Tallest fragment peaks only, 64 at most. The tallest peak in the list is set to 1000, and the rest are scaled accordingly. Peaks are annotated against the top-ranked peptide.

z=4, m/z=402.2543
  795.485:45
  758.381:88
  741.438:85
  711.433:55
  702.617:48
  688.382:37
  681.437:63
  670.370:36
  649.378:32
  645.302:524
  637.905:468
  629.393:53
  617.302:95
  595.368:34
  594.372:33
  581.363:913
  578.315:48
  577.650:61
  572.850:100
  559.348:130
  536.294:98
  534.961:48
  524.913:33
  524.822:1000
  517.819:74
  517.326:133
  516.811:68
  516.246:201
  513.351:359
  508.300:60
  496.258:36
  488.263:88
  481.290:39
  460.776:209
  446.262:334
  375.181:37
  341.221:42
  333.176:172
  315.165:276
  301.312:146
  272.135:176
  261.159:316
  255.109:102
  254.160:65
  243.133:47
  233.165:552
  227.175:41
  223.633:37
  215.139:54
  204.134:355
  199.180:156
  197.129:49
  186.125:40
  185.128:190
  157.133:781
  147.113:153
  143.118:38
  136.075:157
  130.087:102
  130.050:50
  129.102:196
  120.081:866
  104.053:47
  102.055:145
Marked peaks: y1 +K 147.113, y4 +PRL 513.351, y6 +PA 681.437, y6++ 341.221, y7 +N 795.485, y9++ +PR 524.822, y10++ +I 581.363, y11++ +L 637.905, y12++ +F 711.433, b2 +AL 185.128, y1-H2O 129.102, y1-NH3 130.087, y10-NH3++ 572.850, y11-NH3++ 629.393, a2 157.133, int(LI-CO) 199.180, int(LI) 227.175, int(LF-CO) 233.165, int(PR) 254.160, int(LF) 261.159, int(IPRN) 481.290, int(PRNPA) 536.294, immonium F 120.081
Candidate: ALFLIPRNPAPRLK (prob. 0.99)
Modified residues: none
Monoisotopic mass: 1604.9879 Da
Intensity explained: 60%
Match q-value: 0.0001
From protein: Traf2 and NCK-interacting protein kinase (Tnik, P83510)
Location: 241-254
Organism: Mus musculus
Order not fixed by the main ion series: A1-L2, P6-R7, P9-A10, P11-L13
Further peaks fit a co-eluting peptide: DRMLEILEGK (3+, m/z 401.89): y2 204.134, b2 272.135, y3 333.176, y4 446.262, y5 559.348, b5 645.302, y6 688.382, b6 758.381

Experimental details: The sample analysed here came from Mus musculus. Enzyme used for proteolysis: trypsin. Instrument used: Q Exactive HF. Fragmentation used: HCD.